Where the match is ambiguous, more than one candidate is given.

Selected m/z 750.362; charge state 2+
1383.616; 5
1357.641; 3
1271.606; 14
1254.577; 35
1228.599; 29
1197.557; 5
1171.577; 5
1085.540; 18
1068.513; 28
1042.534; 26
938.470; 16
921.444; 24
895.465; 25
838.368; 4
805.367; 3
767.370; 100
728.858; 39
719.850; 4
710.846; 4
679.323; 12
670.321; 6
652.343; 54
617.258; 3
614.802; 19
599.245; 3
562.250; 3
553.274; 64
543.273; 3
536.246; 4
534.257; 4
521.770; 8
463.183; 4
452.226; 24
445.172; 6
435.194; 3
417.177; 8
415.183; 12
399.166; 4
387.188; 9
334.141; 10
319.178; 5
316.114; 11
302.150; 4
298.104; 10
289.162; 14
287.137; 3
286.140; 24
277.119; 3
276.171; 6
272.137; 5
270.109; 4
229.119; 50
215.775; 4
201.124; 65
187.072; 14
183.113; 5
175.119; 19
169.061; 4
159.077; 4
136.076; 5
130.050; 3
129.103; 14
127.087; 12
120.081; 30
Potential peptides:
* VEGEFK(+43.01)DVTYNR | high
Elemental formula: C65H98N18O23
Theoretical neutral mass: 1498.7052 Da
Intensity explained: 73%
Protein match: Type 2 DNA topoisomerase 6 subunit B (top6B, A0A2L1C7T4)
Protein's organism: Methanococcus maripaludis
Measured neutral mass: 1498.709 Da
Annotation:
y6	767.370
a2	201.124
y4	553.274
y5	652.343
b2	229.119
y10-NH3	1254.577
Imm-F	120.081
y8-NH3	1068.513
y3	452.226
b3	286.140
y7-NH3	921.444
y1	175.119
y8	1085.540
y7	938.470
internal-EG	187.072
y2	289.162
y10	1271.606
b4	415.183
internal-EGE	316.114
internal-EGE-H2O	298.104
internal-GEF	334.141
a4	387.188
y9-NH3	1197.557
y2-NH3	272.137
y11-NH3	1383.616
internal-FK(+43.01)	319.178
Imm-Y	136.076
internal-EG-CO	159.077
a5	534.257
internal-EGEF	463.183
y4-NH3	536.246
internal-EG-H2O	169.061
internal-EF	277.119
internal-K(+43.01)D	287.137
b5	562.250
y8^2+	543.273

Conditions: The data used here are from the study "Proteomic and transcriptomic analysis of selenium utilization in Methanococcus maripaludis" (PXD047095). Sample organism: Methanococcus maripaludis. The enzyme used for digestion was trypsin. These are HCD spectra acquired on Q Exactive.